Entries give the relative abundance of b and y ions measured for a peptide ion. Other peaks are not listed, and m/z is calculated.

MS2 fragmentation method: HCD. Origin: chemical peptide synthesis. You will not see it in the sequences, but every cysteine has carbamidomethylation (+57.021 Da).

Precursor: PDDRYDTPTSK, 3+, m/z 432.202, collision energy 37
147.113 : 71 (y1)
213.087 : 12 (b2)
216.626 : 6 (y4++)
234.145 : 100 (y2)
242.611 : 8 (b4++)
324.143 : 5 (b5++)
328.114 : 5 (b3)
335.193 : 24 (y3)
381.656 : 70 (b6++)
432.180 : 28 (b7++)
432.245 : 43 (y4)
480.707 : 6 (b8++)
484.246 : 10 (y8++)
533.293 : 19 (y5)
541.759 : 21 (y9++)
599.273 : 38 (y10++)
647.278 : 9 (b5)
762.305 : 72 (b6)
811.383 : 4 (y7)
863.353 : 55 (b7)

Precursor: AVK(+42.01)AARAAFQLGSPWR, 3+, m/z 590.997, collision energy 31
171.113 : 10 (b2)
175.119 : 2 (y1)
242.150 : 2 (b5++)
320.200 : 2 (b6++)
341.218 : 13 (b3)
355.719 : 10 (b7++)
391.238 : 7 (b8++)
458.251 : 11 (y3)
464.772 : 2 (b9++)
528.801 : 3 (b10++)
545.283 : 8 (y4)
602.305 : 62 (y5)
639.394 : 2 (b6)
680.368 : 19 (y12++)
710.431 : 5 (b7)
715.389 : 39 (y6)
715.886 : 72 (y13++)
781.468 : 16 (b8)
800.939 : 100 (y14++)
843.447 : 11 (y7)
928.536 : 22 (b9)
990.516 : 6 (y8)
1056.595 : 12 (b10)

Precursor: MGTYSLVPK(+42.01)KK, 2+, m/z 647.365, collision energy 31
147.113 : 4 (y1)
189.069 : 10 (b2)
275.208 : 6 (y2)
290.117 : 19 (b3)
421.279 : 3 (y7++)
445.313 : 4 (y3)
453.180 : 2 (b4)
502.811 : 10 (y8++)
540.212 : 2 (b5)
542.366 : 100 (y4)
553.334 : 7 (y9++)
581.845 : 10 (y10++)
641.434 : 27 (y5)
653.296 : 1 (b6)
752.365 : 1 (b7)
754.519 : 17 (y6)
841.551 : 44 (y7)
1004.614 : 17 (y8)
1105.662 : 3 (y9)
1162.683 : 7 (y10)

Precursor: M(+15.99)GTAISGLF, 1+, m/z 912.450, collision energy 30
205.064 : 49 (b2)
306.112 : 47 (b3)
377.149 : 100 (b4)
490.233 : 26 (b5)
634.286 : 15 (b7)
747.371 : 16 (b8)

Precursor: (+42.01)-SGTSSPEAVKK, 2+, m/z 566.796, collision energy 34
147.113 : 34 (y1)
187.071 : 7 (b2)
275.208 : 59 (y2)
288.119 : 43 (b3)
336.208 : 19 (y6++)
374.276 : 17 (y3)
375.151 : 5 (b4)
379.724 : 9 (y7++)
423.240 : 14 (y8++)
445.313 : 22 (y4)
462.183 : 5 (b5)
473.764 : 11 (y9++)
502.275 : 19 (y10++)
574.356 : 4 (y5)
671.409 : 100 (y6)
758.441 : 58 (y7)
759.316 : 4 (b8)
845.473 : 79 (y8)
946.520 : 9 (y9)
1003.542 : 9 (y10)

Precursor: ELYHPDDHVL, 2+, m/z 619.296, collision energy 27
132.102 : 8 (y1)
231.170 : 12 (y2)
243.134 : 15 (b2)
416.701 : 16 (y7++)
483.256 : 4 (y4)
498.233 : 14 (y8++)
504.215 : 100 (b8++)
543.256 : 23 (b4)
553.749 : 44 (b9++)
695.336 : 64 (y6)
832.395 : 15 (y7)
870.363 : 26 (b7)
995.458 : 8 (y8)
1007.422 : 45 (b8)

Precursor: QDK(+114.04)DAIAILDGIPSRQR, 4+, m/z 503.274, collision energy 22
322.185 : 1 (y5++)
336.651 : 1 (b5++)
347.865 : 4 (y9+++)
378.727 : 1 (y6++)
385.560 : 8 (y10+++)
393.193 : 8 (b6++)
407.238 : 23 (y7++)
409.239 : 4 (y11+++)
428.712 : 12 (b7++)
446.933 : 2 (y12+++)
464.752 : 55 (y8++)
485.254 : 9 (b8++)
521.294 : 100 (y9++)
541.796 : 1 (b9++)
577.836 : 55 (y10++)
599.309 : 1 (b10++)
613.354 : 88 (y11++)
628.010 : 1 (y16+++)
669.896 : 5 (y12++)
672.295 : 6 (b5)
785.379 : 7 (b6)
856.416 : 17 (b7)
969.500 : 5 (b8)

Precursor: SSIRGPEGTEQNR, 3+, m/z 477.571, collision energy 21
175.071 : 6 (b2)
175.119 : 3 (y1)
222.632 : 2 (b4++)
251.143 : 6 (b5++)
273.635 : 7 (y4++)
289.162 : 10 (y2)
299.669 : 21 (b6++)
324.159 : 16 (y5++)
352.670 : 21 (y6++)
364.190 : 44 (b7++)
392.701 : 18 (b8++)
417.220 : 42 (y3)
443.225 : 16 (b9++)
444.257 : 42 (b4)
465.717 : 37 (y8++)
494.228 : 20 (y9++)
501.278 : 100 (b5)
507.746 : 7 (b10++)
546.263 : 51 (y4)
571.775 : 1 (b11++)
572.279 : 10 (y10++)
628.821 : 30 (y11++)
647.311 : 23 (y5)
672.337 : 7 (y12++)
704.332 : 64 (y6)
727.373 : 35 (b7)
784.395 : 18 (b8)
833.375 : 15 (y7)
885.442 : 6 (b9)
930.428 : 1 (y8)
987.449 : 2 (y9)

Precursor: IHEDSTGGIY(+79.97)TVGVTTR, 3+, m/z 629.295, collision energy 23
175.119 : 2 (y1)
251.150 : 2 (b2)
276.167 : 4 (y2)
316.690 : 2 (y6++)
367.214 : 2 (y7++)
377.214 : 22 (y3)
399.175 : 2 (b8++)
455.717 : 5 (b9++)
476.283 : 10 (y4)
533.304 : 100 (y5)
545.271 : 14 (y9++)
573.781 : 4 (y10++)
577.232 : 16 (b10++)
582.252 : 2 (b5)
602.292 : 2 (y11++)
627.756 : 24 (b11++)
632.373 : 20 (y6)
677.290 : 2 (b12++)
683.299 : 3 (b6)
705.800 : 6 (b13++)
733.420 : 24 (y7)
740.321 : 6 (b7)
797.342 : 38 (b8)
910.427 : 30 (b9)
976.450 : 33 (y8)
1153.456 : 8 (b10)
1254.504 : 6 (b11)

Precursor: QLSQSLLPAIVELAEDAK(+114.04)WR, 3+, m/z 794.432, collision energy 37
175.119 : 18 (y1)
242.150 : 18 (b2)
361.198 : 20 (y2)
603.336 : 21 (y3)
657.357 : 15 (b6)
674.373 : 80 (y4)
770.441 : 33 (b7)
789.400 : 51 (y5)
918.443 : 65 (y6)
989.480 : 100 (y7)
1102.564 : 49 (y8)
1231.607 : 54 (y9)
1330.675 : 34 (y10)
1443.759 : 21 (y11)
1611.849 : 21 (y13)